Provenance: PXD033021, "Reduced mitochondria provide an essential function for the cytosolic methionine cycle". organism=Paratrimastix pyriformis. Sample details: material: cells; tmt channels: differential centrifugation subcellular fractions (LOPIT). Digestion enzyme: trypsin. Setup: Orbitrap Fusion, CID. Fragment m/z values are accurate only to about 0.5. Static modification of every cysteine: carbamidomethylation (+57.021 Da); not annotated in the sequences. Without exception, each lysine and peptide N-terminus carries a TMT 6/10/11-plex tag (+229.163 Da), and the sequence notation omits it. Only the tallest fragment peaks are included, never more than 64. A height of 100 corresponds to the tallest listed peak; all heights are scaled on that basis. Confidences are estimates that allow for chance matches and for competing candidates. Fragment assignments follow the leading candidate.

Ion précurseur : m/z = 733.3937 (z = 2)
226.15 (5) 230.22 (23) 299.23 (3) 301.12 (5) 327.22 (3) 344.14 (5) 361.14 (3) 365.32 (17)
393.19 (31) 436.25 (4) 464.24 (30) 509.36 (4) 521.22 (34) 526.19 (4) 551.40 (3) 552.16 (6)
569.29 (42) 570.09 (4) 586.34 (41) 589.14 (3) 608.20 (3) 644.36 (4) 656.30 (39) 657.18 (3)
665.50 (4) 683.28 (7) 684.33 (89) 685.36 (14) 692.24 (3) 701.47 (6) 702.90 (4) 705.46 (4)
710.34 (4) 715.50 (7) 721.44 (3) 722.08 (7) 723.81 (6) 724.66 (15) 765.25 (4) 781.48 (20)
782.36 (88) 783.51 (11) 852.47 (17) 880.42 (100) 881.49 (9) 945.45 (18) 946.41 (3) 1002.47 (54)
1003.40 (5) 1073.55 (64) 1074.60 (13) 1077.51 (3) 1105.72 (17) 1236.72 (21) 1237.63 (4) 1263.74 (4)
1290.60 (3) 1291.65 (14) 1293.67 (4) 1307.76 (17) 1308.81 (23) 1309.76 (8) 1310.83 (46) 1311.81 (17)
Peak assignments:
344.14 → y2-17
361.14 → y2
365.32 → a1
393.19 → b1
436.25 → a2
464.24 → b2
521.22 → b3
569.29 → y4-17
586.34 → y4
656.30 → a4
684.33 → b4
685.36 → y5
724.66 → precursor-18^2
781.48 → b5
782.36 → y6
783.51 → y6+i
852.47 → a6
880.42 → b6
881.49 → b6+i
945.45 → y7
946.41 → y7+i
1002.47 → y8
1003.40 → y8+i
1073.55 → y9
1074.60 → y9+i
1105.72 → b8
1291.65 → b9
Match: YAGYPVPQWR [very high]
PTMs: only the fixed ones
Chemical formula: C68[13C]4H101N16[15N]O16
Monoisotopic mass: 1464.7717 Da
Bonds covered: 8 of 9
Protein: Uncharacterized protein (PAPYR_7248, A0ABQ8UJ65)
Protein positions: 246-255
Species: Paratrimastix pyriformis
Precursor neutral mass: 1464.773 Da
Order not fixed by the main ion series: P7-Q8